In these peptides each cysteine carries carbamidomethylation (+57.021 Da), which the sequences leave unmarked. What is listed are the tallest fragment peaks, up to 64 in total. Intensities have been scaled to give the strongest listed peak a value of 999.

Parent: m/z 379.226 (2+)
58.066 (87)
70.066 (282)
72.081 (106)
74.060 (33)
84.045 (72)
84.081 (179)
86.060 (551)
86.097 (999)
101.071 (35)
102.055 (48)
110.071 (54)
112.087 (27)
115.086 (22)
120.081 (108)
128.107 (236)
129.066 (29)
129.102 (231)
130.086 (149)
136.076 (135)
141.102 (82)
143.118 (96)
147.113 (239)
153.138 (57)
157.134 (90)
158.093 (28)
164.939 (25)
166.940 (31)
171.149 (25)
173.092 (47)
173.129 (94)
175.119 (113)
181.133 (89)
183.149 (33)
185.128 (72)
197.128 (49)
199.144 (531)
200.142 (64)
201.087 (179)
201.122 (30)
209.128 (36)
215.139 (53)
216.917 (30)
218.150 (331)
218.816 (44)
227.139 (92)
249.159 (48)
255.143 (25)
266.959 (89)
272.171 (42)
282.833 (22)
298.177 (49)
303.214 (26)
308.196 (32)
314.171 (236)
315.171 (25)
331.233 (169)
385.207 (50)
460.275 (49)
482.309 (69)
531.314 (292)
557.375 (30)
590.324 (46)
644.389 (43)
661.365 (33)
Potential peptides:
#1 [+42.0106]-ALAEIAK, fairly high
Modified residues: acetylation on the N-terminus
Formula: C34H60N8O11
Monoisotopic mass: 756.4382 Da
Share of listed intensity explained: 65%
Bonds covered: 6 of 6
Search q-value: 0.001
Measured neutral mass: 756.437 Da
Order not shown by the fragments: none
Ion assignments: 147.11: y1, 218.15: y2, 331.23: y3, 460.28: y4, 531.31: y5, 644.39: y6, 227.14: b2, 298.18: b3, 129.10: y1-H2O, 130.09: y1-NH3, 201.12: y2-NH3, 209.13: b2-H2O, 86.06: a1, 199.14: a2, 157.13: int. LA-CO, 173.09: int. AE-CO, 185.13: int. LA, 201.09: int. AE, 314.17: int. LAE, 385.21: int. AEIA, 84.05: immonium E-H2O, 84.08: immonium K-NH3, 86.10: immonium L/I, 102.06: immonium E

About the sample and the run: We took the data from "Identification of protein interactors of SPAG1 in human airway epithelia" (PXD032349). Sample species: Homo sapiens. enzyme=trypsin. Fragmentation by HCD; spectra measured on Q Exactive HF.